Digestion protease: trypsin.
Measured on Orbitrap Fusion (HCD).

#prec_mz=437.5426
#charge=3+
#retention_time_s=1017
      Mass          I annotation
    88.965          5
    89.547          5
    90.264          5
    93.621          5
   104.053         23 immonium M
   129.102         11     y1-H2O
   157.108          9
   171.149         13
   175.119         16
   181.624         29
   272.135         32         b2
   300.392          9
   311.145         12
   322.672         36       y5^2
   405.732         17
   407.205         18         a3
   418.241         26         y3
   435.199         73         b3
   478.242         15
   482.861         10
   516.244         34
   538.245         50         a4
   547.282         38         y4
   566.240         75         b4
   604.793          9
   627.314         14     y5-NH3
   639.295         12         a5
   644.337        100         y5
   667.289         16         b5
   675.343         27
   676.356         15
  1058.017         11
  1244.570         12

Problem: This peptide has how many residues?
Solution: A total of 10 residues.

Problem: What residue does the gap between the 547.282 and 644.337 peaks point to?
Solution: Gap of 97.055 observed, consistent with residue mass 97.053 for proline (P).

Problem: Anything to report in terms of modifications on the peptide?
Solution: No.

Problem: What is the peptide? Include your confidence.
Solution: RDYMTPEDRK
Estimated probability: 99%
Also possible: -

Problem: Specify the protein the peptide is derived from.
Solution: Protein TIC 100 (TIC100, Q8LPR8), residues 286 to 295 (shared; other genes: 4).

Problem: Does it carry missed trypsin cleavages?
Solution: 2, located after R1 and R9.